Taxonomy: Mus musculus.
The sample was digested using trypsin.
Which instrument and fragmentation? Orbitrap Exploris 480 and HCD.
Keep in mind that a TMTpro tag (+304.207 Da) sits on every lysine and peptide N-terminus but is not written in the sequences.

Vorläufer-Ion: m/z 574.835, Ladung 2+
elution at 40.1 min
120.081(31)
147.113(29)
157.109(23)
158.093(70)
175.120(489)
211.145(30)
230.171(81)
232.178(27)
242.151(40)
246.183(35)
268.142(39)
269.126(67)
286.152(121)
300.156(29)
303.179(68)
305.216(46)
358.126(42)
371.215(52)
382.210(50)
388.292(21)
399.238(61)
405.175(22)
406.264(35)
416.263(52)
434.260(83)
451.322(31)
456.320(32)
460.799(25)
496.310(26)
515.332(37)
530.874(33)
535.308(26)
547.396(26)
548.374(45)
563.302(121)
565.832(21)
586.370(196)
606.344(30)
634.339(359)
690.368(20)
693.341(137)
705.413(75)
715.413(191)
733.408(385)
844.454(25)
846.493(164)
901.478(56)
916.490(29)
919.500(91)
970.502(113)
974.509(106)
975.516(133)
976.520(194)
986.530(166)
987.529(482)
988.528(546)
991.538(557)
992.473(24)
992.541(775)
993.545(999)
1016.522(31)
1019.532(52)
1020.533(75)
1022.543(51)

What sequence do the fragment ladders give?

Precursor (2+) at m/z 574.835: neutral mass 1147.655 Da.

y series from the C-terminal end, starting value H2O + H+ (19.018):
y1 175.120: +156.102 = R
y2 303.179: +128.059 = Q
y3 416.263: +113.084 = L/I
y4 515.332: +99.069 = V
y5 586.370: +71.038 = A
y6 715.413: +129.043 = E
The gap from the last y ion to the whole peptide (MH+) is 433.25, which corresponds to E with the terminal +304.21

b series read N-terminus first; origin at a proton (1.007):
b1 434.260: +433.253 = E with the terminal +304.21
b2 563.302: +129.042 = E
b3 634.339: +71.037 = A
b4 733.408: +99.069 = V
b5 846.493: +113.085 = L/I
Spacing between the final b ion and MH+ minus water: 284.16 = maybe Q + R; order not shown

Record: peptide EEAVLQR, matched; mass 1147.652 Da, calculated. Caveat: nothing in these steps tells L from I.

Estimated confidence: very high, 99%
Labelled peaks: y1 175.120 | y2 303.179 | y3 416.263 | y4 515.332 | y5 586.370 | y6 715.413 | b1 434.260 | b2 563.302 | b3 634.339 | b4 733.408 | b5 846.493 | y1-18 157.109 | y1-17 158.093 | y2-17 286.152 | y3-17 399.238 | a1 406.264 | a2 535.308 | a3 606.344 | a4 705.413 | parent-18^2 565.832 | internal-EAV 300.156 | cleaved tag 305.216